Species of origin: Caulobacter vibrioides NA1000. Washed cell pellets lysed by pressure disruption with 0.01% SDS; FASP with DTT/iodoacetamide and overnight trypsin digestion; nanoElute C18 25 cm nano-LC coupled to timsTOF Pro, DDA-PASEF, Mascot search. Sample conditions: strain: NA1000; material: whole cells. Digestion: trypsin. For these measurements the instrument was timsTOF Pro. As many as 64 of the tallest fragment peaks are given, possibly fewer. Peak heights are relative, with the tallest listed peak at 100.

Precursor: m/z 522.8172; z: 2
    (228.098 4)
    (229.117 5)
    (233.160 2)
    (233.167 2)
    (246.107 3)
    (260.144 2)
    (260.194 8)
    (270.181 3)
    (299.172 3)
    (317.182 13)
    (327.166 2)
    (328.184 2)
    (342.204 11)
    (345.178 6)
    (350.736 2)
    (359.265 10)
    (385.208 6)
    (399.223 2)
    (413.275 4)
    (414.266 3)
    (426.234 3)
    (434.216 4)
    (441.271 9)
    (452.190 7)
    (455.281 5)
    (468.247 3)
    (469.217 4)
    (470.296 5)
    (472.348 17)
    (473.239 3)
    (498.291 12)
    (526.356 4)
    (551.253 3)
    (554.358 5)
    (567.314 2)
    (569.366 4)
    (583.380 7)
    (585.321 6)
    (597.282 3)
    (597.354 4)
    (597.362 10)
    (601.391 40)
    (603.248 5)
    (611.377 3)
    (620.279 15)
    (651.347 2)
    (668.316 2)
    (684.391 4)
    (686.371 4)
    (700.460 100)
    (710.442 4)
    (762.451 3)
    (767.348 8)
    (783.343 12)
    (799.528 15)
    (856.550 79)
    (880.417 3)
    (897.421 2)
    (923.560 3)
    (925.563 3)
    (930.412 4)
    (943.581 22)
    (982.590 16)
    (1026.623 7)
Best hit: TSGVVELVLK (prob. 0.99)
Theoretical neutral mass: 1043.6227 Da; Precursor mass error: -2.7 ppm; Intensity explained: 65%; From protein: Probable cytosol aminopeptidase (pepA, Q9A7M9); Protein's organism: Caulobacter vibrioides; Stretches of unproven order: L9-K10
Peaks accounted for: 260.194: y2 +LK, 359.265: y3 +V, 472.348: y4 +L, 601.391: y5 +E, 700.460: y6 +V, 350.736: y6²⁺, 799.528: y7 +V, 856.550: y8 +G, 943.581: y9 +S, 246.107: b3 +TSG, 345.178: b4 +V, 686.371: b7 +VEL, 583.380: y5-H2O, 925.563: y9-H2O, 228.098: b3-H2O, 327.166: b4-H2O, 426.234: b5-H2O, 317.182: a4, 229.117: internal VE, 328.184: internal VVE, 342.204: internal VEL, 385.208: internal GVVE, 441.271: internal VVEL